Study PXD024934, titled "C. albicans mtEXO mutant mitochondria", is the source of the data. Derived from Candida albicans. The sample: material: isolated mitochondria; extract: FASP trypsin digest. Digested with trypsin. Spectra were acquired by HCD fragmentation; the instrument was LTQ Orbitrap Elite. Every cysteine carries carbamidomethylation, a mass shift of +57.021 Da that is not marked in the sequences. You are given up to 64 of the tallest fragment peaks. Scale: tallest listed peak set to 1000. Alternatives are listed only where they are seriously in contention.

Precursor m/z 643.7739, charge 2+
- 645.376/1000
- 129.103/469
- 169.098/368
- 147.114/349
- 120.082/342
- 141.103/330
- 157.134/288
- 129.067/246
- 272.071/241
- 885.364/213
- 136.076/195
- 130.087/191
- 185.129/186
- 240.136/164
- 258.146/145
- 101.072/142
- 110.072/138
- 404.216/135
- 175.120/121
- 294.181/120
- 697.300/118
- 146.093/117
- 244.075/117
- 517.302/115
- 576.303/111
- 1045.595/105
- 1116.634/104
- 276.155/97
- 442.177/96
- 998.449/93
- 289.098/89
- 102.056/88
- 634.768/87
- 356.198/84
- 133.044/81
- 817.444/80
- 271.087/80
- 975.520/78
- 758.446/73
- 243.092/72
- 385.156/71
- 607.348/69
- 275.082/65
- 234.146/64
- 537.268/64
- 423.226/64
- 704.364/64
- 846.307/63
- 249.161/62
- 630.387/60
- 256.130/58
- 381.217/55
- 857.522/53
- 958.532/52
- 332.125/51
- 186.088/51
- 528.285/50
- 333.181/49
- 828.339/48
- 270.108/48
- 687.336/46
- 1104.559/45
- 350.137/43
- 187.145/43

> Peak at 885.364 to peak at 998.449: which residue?
The gap equals 113.085 and corresponds to leucine or isoleucine (L/I), which has a residue mass of 113.084.

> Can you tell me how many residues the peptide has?
A total of 10 residues.

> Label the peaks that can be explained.
147.114: y1 +K, 276.155: y2 +E, 423.226: y3 +F, 537.268: y4 +N, 697.300: y5 +C, 828.339: y6 +M, 885.364: y7 +G, 998.449: y8 +L, 289.098: b2 +QC, 129.103: y1-H2O, 130.087: y1-NH3, 258.146: y2-H2O, 271.087: b2-H2O, 272.071: b2-NH3, 385.156: b3-NH3, 442.177: b4-NH3, 846.307: b7-H2O, 101.072: a1, 634.768: prec-H2O²⁺, 102.056: imm. E, 120.082: imm. F, 133.044: imm. C(cam)

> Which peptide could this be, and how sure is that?
QCLGMCNFEK 0.99

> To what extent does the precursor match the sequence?
The m/z should be 643.7700 in theory, so the error is +6.1 ppm.

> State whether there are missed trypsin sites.
Zero.